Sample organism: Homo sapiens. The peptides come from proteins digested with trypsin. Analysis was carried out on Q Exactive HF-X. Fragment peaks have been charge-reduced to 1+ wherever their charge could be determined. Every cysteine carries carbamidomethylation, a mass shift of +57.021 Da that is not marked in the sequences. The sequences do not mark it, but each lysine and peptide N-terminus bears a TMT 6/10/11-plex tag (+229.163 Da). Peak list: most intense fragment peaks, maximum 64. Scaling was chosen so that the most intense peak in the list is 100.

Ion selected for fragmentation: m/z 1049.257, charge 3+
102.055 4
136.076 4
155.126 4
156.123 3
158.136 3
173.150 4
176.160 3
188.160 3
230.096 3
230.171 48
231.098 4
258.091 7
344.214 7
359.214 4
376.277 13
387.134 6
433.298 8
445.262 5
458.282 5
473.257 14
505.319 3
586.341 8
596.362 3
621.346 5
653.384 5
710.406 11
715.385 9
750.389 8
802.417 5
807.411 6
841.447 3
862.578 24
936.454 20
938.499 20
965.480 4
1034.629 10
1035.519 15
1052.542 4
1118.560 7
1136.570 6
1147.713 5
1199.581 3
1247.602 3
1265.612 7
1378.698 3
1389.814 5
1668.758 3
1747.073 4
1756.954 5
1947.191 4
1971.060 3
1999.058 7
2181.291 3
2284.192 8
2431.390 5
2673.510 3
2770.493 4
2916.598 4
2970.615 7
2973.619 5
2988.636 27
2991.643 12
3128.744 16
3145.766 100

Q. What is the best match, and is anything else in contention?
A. NELESYAYSLKNQIGDKEK
Match confidence: confident, 99%
Close rivals: nothing close

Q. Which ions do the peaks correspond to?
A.
| m/z | ion |
|---|---|
| 102.06 | E immonium |
| 136.08 | Y immonium |
| 230.17 | intact tag |
| 344.21 | b1+ |
| 376.28 | y1+ |
| 445.26 | a2+ |
| 473.26 | b2+ |
| 505.32 | y2+ |
| 586.34 | b3+ |
| 715.39 | b4+ |
| 802.42 | b5+ |
| 862.58 | y3+ |
| 965.48 | b6+ |
| 1034.63 | y5+ |
| 1147.71 | y6+ |
| 1199.58 | b8+ |
| 1389.81 | y8+ |
| 1747.07 | y9+ |
| 1756.95 | b11+ |
| 1947.19 | y11+ |
| 1971.06 | a13+ |
| 1999.06 | b13+ |
| 2181.29 | y13+ |
| 2284.19 | b16+ |
| 2431.39 | y15+ |
| 2673.51 | y17+ |
| 2770.49 | b18+ |
| 3145.77 | p+ |

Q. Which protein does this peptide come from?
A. Endoplasmic reticulum chaperone BiP (HSPA5, P11021), residues 563 to 581.